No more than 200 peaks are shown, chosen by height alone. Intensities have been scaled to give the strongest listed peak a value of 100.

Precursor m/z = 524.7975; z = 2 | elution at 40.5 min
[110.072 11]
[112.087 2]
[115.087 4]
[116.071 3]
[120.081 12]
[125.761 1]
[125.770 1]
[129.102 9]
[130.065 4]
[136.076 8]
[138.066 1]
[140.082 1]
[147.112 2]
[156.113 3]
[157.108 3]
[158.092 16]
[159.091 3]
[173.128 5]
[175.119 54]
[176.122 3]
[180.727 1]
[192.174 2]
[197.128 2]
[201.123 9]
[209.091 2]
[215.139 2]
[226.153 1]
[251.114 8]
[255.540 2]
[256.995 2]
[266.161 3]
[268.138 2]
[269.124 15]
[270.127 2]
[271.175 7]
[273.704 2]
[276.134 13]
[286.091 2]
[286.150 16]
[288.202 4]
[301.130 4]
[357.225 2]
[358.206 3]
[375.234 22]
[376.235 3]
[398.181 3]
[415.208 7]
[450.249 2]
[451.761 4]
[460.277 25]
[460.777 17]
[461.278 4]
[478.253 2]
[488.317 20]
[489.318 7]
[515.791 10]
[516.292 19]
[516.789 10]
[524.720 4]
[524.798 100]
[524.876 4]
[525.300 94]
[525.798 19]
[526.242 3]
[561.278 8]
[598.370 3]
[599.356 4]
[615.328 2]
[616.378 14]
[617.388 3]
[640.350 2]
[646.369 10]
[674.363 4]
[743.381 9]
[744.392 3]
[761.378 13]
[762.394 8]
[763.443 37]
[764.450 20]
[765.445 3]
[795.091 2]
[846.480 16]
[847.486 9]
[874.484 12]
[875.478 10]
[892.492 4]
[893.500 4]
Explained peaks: 175.119: y(1) | 288.202: y(2) | 375.234: y(3) | 488.317: y(4) | 616.378: y(5) | 763.443: y(6) | 460.277: y(7)^2 | 286.150: b(2) | 561.278: b(4) | 674.363: b(5) | 874.484: b(7) | 157.108: y(1)-H2O | 158.092: y(1)-NH3 | 271.175: y(2)-NH3 | 357.225: y(3)-H2O | 358.206: y(3)-NH3 | 598.370: y(5)-H2O | 599.356: y(5)-NH3 | 451.761: y(7)-NH3^2 | 268.138: b(2)-H2O | 269.124: b(2)-NH3 | 415.208: b(3)-H2O | 743.381: b(6)-H2O | 646.369: a(5) | 846.480: a(7) | 515.791: precursor-H2O^2 | 516.292: precursor-NH3^2 | 524.798: precursor^2 | 173.128: internal LS-CO | 201.123: internal LS | 276.134: internal FQ | 112.087: immonium R-NH3 | 120.081: immonium F | 176.122: y(1) M+1 | 270.127: b(2)-NH3 M+1 | 376.235: y(3) M+1 | 460.777: y(7)^2 M+1 | 461.278: y(7)^2 M+2 | 489.318: y(4) M+1 | 516.789: precursor-NH3^2 M+1 | 525.300: precursor^2 M+1 | 525.798: precursor^2 M+2 | 764.450: y(6) M+1 | 847.486: a(7) M+1
Best candidate: ERFQLSLR
ID confidence: high
Alternatives: none in contention
Modifications: none
Molecular formula: C46H77N15O13
Precursor error: -2.0 ppm
Share of listed intensity explained: 81%
Bond coverage: 7 of 7
Source protein: Receptor-type tyrosine-protein phosphatase R (PTPRR, Q15256)
Taxon: Homo sapiens
Stretches of unproven order: none

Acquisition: In terms of species, the sample is from Homo sapiens. Digestion enzyme: trypsin. Ion dissociation was performed by HCD.